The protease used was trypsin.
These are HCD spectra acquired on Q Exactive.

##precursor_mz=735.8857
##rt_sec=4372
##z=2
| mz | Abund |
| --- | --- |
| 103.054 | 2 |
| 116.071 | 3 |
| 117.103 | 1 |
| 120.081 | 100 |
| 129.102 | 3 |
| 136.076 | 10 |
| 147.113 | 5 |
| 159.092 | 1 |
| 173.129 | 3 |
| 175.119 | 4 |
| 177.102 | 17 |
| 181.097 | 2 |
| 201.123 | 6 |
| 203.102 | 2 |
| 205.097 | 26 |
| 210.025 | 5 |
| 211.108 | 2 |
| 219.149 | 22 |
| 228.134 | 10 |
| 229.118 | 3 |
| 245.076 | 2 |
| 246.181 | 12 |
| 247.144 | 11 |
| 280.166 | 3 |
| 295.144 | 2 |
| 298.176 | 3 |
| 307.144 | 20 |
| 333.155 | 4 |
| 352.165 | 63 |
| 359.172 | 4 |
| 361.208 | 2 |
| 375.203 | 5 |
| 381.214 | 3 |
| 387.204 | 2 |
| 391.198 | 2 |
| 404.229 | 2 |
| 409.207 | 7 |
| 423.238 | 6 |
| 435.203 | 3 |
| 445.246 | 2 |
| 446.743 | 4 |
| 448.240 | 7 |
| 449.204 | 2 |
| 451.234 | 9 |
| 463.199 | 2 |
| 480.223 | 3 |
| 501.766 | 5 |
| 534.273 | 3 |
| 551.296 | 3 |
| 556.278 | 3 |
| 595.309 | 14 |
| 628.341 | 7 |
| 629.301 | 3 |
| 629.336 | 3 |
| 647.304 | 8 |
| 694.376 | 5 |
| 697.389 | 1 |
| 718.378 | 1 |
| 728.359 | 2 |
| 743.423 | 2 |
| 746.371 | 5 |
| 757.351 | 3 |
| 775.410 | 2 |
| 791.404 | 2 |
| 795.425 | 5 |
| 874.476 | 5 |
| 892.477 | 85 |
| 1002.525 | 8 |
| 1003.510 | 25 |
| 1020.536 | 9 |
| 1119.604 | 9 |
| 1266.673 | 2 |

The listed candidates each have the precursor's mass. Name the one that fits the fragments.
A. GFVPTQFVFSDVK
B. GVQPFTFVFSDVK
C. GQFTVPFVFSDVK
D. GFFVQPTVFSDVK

Selected: D, GFFVQPTVFSDVK.

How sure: near certain
Annotation:
120.081,imm(F)
129.102,y(1)-H2O
147.113,y(1)
173.129,internal TV-CO
177.102,a(2)
201.123,internal TV
205.097,b(2)
219.149,internal FV-CO
228.134,internal VQ
246.181,y(2)
247.144,internal FV
280.166,internal PTV-H2O
295.144,internal FF
298.176,internal PTV
352.165,b(3)
361.208,y(3)
375.203,internal FVQ
423.238,a(4)
445.246,internal PTVF
446.743,y(8)^2+
448.240,y(4)
449.204,internal VFSD
451.234,b(4)
501.766,y(9)-H2O^2+
551.296,y(10)-H2O^2+
595.309,y(5)
647.304,internal PTVFSD
694.376,y(6)
795.425,y(7)
892.477,y(8)
1002.525,y(9)-H2O
1003.510,y(9)-NH3
1020.536,y(9)
1119.604,y(10)
1266.673,y(11)